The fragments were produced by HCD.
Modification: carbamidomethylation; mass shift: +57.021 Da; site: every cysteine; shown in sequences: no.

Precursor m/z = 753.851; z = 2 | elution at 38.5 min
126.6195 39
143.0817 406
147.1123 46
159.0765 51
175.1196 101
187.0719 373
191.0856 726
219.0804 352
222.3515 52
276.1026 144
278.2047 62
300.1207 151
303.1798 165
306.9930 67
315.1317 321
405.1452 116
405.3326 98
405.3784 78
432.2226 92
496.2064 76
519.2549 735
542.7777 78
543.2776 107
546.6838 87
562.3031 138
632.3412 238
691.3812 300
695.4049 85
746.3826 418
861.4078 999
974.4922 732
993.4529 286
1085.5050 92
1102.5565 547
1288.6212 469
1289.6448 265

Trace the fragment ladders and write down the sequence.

The 2+ precursor at m/z 753.851 corresponds to a neutral mass of 1505.687 Da.

y series, reading in from the C-terminus, initial value water plus a proton (19.018):
y1 175.1196: +156.1018 = R
y2 303.1798: +128.0602 = Q
y3 432.2226: +129.0428 = E
y4 519.2549: +87.0323 = S
y5 632.3412: +113.0863 = L/I
y6 746.3826: +114.0414 = N
y7 861.4078: +115.0252 = D
y8 974.4922: +113.0844 = L/I
y9 1102.5565: +128.0643 = Q
y? 1288.6212: +186.0647 = a mass that would fit W, or A + D, or E + G
MH+ - last y ion: 218.07 = a mass that would fit A + M(+15.99), or M + S

Starting from a proton (1.007), the b series reads from the N-terminus:
b2 219.0804: +218.0731 = a mass that would fit A + M(+15.99), or M + S
b3 276.1026: +57.0222 = G
b4 405.1452: +129.0426 = E

Putting the steps together: <gap 218.0731>GEQLDNLSEQR. This is not a full sequence. Mass does not tell L from I, so L stands for either.

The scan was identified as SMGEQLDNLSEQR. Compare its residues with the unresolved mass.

218.0731 Da is SM, whose residues add up to 218.073.
The peptide's calculated mass is 1505.678 Da.

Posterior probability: 99%
Peak assignments: int(GE-CO) at 159.0765, y1 at 175.1196, int(GE) at 187.0719, a2 at 191.0856, b2 at 219.0804, b3 at 276.1026, y2 at 303.1798, int(GEQ) at 315.1317, b4 at 405.1452, y3 at 432.2226, y4 at 519.2549, y9-H2O++ at 542.7777, y5 at 632.3412, y6 at 746.3826, y7 at 861.4078, y8 at 974.4922, y9 at 1102.5565, y11 at 1288.6212